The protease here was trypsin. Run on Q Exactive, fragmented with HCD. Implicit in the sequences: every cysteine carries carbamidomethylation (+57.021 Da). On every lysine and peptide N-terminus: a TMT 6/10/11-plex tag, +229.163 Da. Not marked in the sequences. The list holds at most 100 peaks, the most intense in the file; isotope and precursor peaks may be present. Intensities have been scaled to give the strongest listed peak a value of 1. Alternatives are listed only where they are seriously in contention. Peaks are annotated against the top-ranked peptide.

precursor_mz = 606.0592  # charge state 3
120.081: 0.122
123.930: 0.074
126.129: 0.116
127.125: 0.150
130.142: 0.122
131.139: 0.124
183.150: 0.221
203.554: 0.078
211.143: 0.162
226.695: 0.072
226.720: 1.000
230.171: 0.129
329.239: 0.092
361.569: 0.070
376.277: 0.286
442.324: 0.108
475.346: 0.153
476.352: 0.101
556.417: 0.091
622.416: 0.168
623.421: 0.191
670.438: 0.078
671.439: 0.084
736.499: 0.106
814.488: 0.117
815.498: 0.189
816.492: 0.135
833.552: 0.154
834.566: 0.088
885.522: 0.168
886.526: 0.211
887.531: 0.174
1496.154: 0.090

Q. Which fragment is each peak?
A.
120.081 → imm F
126.129 → reporter ion
127.125 → reporter ion
130.142 → reporter ion
131.139 → reporter ion
230.171 → tag ion
329.239 → b1
376.277 → y1
442.324 → b2
475.346 → y2
476.352 → y2 iso1
622.416 → y3
670.438 → b4
814.488 → b6
885.522 → b7

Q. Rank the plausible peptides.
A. VIIDSGAVPLFVK 99%

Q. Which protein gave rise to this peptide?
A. Importin subunit alpha-6 (IMPA6, Q9FWY7), residues 157 to 169 (shared; other genes: 3).

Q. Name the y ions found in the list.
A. y1, y2 and y3.

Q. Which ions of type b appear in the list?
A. b1, b2, b4, b6 and b7.